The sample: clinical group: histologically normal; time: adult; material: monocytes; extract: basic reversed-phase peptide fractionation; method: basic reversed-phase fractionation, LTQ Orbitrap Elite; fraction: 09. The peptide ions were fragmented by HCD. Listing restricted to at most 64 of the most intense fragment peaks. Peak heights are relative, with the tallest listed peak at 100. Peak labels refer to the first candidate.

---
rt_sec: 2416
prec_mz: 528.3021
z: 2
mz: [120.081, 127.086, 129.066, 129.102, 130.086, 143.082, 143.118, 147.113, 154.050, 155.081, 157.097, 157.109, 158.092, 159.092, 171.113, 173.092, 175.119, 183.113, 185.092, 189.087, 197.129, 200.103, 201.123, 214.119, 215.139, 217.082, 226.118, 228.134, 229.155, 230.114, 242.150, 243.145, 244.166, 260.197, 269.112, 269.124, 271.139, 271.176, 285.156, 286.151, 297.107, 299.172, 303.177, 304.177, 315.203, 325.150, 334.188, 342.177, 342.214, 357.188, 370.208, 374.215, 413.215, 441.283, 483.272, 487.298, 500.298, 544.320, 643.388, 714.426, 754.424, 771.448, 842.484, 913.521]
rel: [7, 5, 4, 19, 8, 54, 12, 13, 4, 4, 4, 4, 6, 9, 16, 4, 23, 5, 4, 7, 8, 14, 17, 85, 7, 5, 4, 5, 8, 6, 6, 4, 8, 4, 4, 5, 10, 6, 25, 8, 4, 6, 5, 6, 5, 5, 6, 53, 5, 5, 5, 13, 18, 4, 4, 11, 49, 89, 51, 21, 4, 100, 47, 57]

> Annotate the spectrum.
175.119 -> y1 +R, 303.177 -> y2 +Q, 374.215 -> y3 +A, 487.298 -> y4 +L, 544.320 -> y5 +G, 643.388 -> y6 +V, 714.426 -> y7 +A, 771.448 -> y8 +G, 842.484 -> y9 +A, 913.521 -> y10 +A, 143.082 -> b1 +[Carbamyl]-V, 214.119 -> b2 +A, 285.156 -> b3 +A, 342.177 -> b4 +G, 413.215 -> b5 +A, 157.109 -> y1-H2O, 158.092 -> y1-NH3, 286.151 -> y2-NH3, 357.188 -> y3-NH3, 754.424 -> y8-NH3, 129.066 -> int AG, 129.102 -> int VG-CO, 143.118 -> int AV-CO, 157.097 -> int VG, 171.113 -> int AV, 200.103 -> int AQ, 228.134 -> int GAV, 242.150 -> int GLA, 271.139 -> int AAGA, 299.172 -> int AGAV, 370.208 -> int GLAQ

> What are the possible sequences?
1) [Carbamyl]-VAAGAVGLAQR, 99%

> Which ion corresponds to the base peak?
The peak at m/z 771.448 belongs to y8, i.e. the last 8 residues (GAVGLAQR), charge 1+.

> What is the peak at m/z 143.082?
m/z 143.082 is due to b1, that is, the first residue (V), charge 1+.